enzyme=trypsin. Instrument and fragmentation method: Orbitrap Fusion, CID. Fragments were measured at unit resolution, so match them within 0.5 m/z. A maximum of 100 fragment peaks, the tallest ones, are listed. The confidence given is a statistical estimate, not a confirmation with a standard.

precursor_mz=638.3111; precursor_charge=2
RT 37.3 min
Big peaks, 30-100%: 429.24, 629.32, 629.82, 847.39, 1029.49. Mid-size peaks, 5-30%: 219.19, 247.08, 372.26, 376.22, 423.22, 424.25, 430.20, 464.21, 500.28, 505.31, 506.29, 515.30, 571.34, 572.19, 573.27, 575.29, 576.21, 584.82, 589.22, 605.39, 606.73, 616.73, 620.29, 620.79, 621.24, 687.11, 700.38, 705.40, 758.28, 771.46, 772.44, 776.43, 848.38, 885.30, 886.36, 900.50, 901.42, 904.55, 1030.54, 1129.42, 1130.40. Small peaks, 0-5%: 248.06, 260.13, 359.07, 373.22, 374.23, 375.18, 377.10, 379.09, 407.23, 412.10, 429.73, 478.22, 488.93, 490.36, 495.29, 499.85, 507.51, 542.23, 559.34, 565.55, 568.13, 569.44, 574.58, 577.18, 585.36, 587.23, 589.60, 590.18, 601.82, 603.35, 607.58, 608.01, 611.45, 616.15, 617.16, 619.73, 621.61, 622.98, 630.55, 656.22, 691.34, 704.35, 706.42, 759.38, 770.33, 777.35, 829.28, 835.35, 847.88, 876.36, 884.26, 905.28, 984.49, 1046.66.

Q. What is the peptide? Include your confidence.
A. FVEEAEAAGPQK
Probability correct: 0.99

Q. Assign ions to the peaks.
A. a2 (219.19), b2 (247.08), y3 (372.26), y3 13C (373.22), b3 (376.22), b3 13C (377.10), y4 (429.24), y5 (500.28), b4 (505.31), y6 (571.34), y6 13C (572.19), b5 (576.21), b5 13C (577.18), precursor-H2O 2+ (629.32), y7 (700.38), b6 (705.40), b6 13C (706.42), b7-H2O (758.28), b7-H2O 13C (759.38), y8 (771.46), y8 13C (772.44), b7 (776.43), b7 13C (777.35), b8 (847.39), y9 (900.50), y9 13C (901.42), b9 (904.55), y10 (1029.49), y10 13C (1030.54)

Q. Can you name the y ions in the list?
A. y3, y4, y5, y6, y7, y8, y9 and y10.

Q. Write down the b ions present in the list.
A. b2, b3, b4, b5, b6, b7, b8 and b9.

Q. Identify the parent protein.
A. Uncharacterized protein (AB1Y20_003476, A0AB34JEL9), residues 380 to 391.